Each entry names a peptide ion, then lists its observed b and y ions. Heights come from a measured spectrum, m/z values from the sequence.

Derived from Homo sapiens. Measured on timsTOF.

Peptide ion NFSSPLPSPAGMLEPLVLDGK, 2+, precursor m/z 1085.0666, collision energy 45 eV
262.119;500 [b2] 432.245;605 [y4] 531.314;341 [y5]
533.235;764 [b5] 644.398;476 [y6] 646.320;359 [b6]
741.451;999 [y7] 830.404;429 [b8] 870.493;247 [y8]
983.577;247 [y9] 1055.516;323 [b11] 1171.639;235 [y11]
1242.676;206 [y12] 1299.640;282 [b13] 1339.729;212 [y13]
1428.683;282 [b14] 1523.814;394 [y15]

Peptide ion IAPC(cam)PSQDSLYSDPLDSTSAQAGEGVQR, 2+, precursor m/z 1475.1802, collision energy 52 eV
645.331;574 [y6] 754.355;475 [b7] 869.382;287 [b8]
956.414;781 [b9] 1434.621;999 [b13] 1515.740;435 [y15]

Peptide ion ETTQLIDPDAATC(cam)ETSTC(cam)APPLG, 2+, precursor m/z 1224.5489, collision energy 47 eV
383.229;999 [y4] 454.266;269 [y5] 573.288;331 [b5]
686.372;223 [b6] 715.344;352 [y7] 801.399;129 [b7]
802.376;160 [y8] 903.424;155 [y9] 1032.467;248 [y10]
1084.516;191 [b10] 1155.553;435 [b11] 1256.600;166 [b12]
1293.545;305 [y12] 1364.582;259 [y13] 1647.699;186 [y16]

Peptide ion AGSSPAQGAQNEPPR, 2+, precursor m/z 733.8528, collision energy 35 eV
369.224;999 [y3] 498.267;530 [y4] 599.278;599 [b7]
868.427;799 [y8] 1251.608;384 [y12]

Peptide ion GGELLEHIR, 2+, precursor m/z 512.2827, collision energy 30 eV
244.093;192 [b3] 357.177;165 [b4] 425.262;271 [y3]
470.261;146 [b5] 554.305;130 [y4] 667.389;999 [y5]
736.362;203 [b7] 780.473;271 [y6] 909.515;162 [y7]

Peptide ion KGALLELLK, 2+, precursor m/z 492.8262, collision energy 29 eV
260.197;287 [y2] 370.245;209 [b4] 373.281;999 [y3]
483.329;287 [b5] 612.372;742 [b6] 615.408;191 [y5]
725.456;155 [b7] 728.492;425 [y6] 799.529;515 [y7]
838.540;287 [b8] 856.550;784 [y8]

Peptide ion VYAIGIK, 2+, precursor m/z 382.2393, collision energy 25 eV
260.197;639 [y2] 317.218;490 [y3] 334.176;360 [b3]
501.340;993 [y5] 504.282;453 [b5] 664.403;999 [y6]

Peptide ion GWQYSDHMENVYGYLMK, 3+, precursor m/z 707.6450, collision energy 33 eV
278.153;901 [y2] 372.167;999 [b3] 535.230;464 [b4]
611.322;955 [y5] 774.385;312 [y6] 873.454;428 [y7]
875.384;874 [y14 2+] 1005.388;696 [b8] 1248.474;410 [b10]

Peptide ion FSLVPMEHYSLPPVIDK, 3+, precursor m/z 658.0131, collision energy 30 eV
375.224;297 [y3] 391.245;345 [y7 2+] 447.260;660 [b4]
571.345;511 [y5] 649.343;606 [y11 2+] 668.398;291 [y6]
675.353;297 [b6] 714.863;274 [y12 2+] 763.390;999 [y13 2+]
781.482;690 [y7] 804.396;934 [b7] 812.924;434 [y14 2+]
868.514;172 [y8] 869.466;309 [y15 2+] 912.982;434 [y16 2+]
913.463;856 [b16 2+] 1031.577;363 [y9] 1168.636;220 [y10]
1297.679;238 [y11]

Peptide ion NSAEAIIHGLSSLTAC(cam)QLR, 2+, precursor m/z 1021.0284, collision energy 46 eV
586.283;989 [b6] 699.367;682 [b7] 748.377;999 [y6]
836.426;376 [b8] 861.461;643 [y7] 948.493;643 [y8]
1006.532;603 [b10] 1035.525;445 [y9] 1148.609;504 [y10]
1342.690;702 [y12]

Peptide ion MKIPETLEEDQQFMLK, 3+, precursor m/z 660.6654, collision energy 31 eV
260.143;385 [b2] 260.197;511 [y2] 300.165;390 [b5 2+]
373.227;413 [b3] 391.237;471 [y3] 397.715;419 [y6 2+]
407.231;999 [b7 2+] 455.229;913 [y7 2+] 471.752;373 [b8 2+]
519.750;482 [y8 2+] 538.306;603 [y4] 584.271;718 [y9 2+]
593.787;591 [b10 2+] 599.322;482 [b5] 666.364;356 [y5]
700.370;517 [b6] 794.423;706 [y6] 795.379;241 [b13 2+]
813.454;287 [b7] 909.450;425 [y7] 942.496;293 [b8]
1038.492;310 [y8] 1071.539;528 [b9] 1167.535;586 [y9]
1280.619;218 [y10]

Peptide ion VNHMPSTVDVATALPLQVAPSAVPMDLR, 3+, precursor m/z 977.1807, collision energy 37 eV
288.203;391 [y2] 351.178;230 [b3] 482.218;698 [b4]
493.260;446 [y9 2+] 528.779;463 [y10 2+] 534.270;292 [y4]
576.279;423 [b11 2+] 578.313;490 [y11 2+] 626.803;536 [b12 2+]
631.323;774 [y5] 642.342;693 [y12 2+] 662.322;459 [b13 2+]
666.303;207 [b6] 718.864;297 [b14 2+] 730.392;783 [y6]
747.411;274 [y14 2+] 767.390;243 [b15 2+] 801.429;360 [y7]
803.953;432 [y15 2+] 823.932;423 [b16 2+] 839.471;481 [y16 2+]
866.419;347 [b8] 887.961;310 [b17 2+] 888.461;599 [y8]
889.995;292 [y17 2+] 937.496;999 [b18 2+] 973.014;972 [b19 2+]
981.446;122 [b9] 985.514;320 [y9] 1056.551;450 [y10]
1080.514;382 [b10] 1100.575;261 [b22 2+] 1150.109;855 [b23 2+]
1151.551;468 [b11] 1155.619;279 [y11] 1198.636;99 [b24 2+]
1323.636;180 [b13] 1436.720;454 [b14] 1493.814;243 [y14]

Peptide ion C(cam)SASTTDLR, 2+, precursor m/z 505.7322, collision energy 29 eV
403.230;839 [y3] 504.278;899 [y4] 605.325;979 [y5]
692.357;559 [y6] 763.394;659 [y7] 850.427;999 [y8]